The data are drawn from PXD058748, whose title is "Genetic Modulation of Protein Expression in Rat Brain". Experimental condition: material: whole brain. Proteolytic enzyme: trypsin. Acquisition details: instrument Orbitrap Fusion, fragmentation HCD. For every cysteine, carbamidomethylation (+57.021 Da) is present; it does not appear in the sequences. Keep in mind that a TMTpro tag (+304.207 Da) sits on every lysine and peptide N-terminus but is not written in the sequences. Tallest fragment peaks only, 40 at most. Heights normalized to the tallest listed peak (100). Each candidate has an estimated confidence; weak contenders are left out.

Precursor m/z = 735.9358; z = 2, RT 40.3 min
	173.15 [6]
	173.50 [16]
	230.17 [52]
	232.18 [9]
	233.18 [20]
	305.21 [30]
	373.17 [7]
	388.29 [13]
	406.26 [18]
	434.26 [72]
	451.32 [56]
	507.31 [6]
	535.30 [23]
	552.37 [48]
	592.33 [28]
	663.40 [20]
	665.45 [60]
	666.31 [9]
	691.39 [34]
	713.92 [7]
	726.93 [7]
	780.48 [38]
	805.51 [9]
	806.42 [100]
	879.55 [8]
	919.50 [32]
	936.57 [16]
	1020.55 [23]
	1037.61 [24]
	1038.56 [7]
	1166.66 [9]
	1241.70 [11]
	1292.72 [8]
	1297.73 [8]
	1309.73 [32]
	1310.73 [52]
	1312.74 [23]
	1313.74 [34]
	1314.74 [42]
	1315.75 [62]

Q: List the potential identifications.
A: ETGVDLTK
Assignment confidence: 0.99

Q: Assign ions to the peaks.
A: 451.32 y1 | 552.37 y2 | 665.45 y3 | 780.48 y4 | 879.55 y5 | 936.57 y6 | 1037.61 y7 | 434.26 b1 | 535.30 b2 | 592.33 b3 | 691.39 b4 | 806.42 b5 | 919.50 b6 | 1020.55 b7 | 406.26 a1 | 507.31 a2 | 663.40 a4 | 726.93 precursor-H2O^2 | 373.17 int(TGVD) | 305.21 intact tag